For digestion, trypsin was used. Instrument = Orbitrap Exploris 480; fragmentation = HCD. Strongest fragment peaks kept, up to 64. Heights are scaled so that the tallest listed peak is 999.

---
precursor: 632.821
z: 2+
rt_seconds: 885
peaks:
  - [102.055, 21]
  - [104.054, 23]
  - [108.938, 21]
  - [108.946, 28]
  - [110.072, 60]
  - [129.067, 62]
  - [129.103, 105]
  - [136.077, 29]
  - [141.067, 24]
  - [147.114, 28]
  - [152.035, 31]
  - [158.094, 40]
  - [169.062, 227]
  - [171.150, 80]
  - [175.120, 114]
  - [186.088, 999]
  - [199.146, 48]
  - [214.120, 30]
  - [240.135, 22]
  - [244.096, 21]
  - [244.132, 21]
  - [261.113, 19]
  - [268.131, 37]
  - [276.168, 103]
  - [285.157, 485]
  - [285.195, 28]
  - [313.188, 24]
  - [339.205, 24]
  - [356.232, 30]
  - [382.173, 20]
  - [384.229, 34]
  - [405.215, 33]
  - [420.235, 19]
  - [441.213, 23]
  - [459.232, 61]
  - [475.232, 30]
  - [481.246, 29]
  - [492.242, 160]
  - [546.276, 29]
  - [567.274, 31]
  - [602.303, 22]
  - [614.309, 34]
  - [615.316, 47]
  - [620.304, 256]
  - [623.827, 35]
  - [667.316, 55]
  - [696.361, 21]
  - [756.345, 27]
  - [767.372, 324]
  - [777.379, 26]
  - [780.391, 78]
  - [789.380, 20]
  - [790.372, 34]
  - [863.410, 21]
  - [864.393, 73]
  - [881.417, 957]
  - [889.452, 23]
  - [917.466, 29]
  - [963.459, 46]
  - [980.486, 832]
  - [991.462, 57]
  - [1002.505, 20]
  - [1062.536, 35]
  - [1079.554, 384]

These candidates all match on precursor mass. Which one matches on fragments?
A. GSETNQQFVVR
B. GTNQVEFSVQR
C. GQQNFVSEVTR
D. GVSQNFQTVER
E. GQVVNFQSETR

Which one? E, GQVVNFQSETR.

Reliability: firm, 99%
Fragment ions: Imm-E 102.055; a2 158.094; b2-NH3 169.062; internal VV-CO 171.150; y1 175.120; b2 186.088; internal VV 199.146; internal VN 214.120; b3-NH3 268.131; y2 276.168; b3 285.157; internal VVN 313.188; a4 356.232; b4 384.229; y3 405.215; y7^2 441.213; b5-NH3 481.246; y4 492.242; y5 620.304; y6 767.372; y7-H2O 863.410; y7-NH3 864.393; y7 881.417; y8-NH3 963.459; y8 980.486; y9-NH3 1062.536; y9 1079.554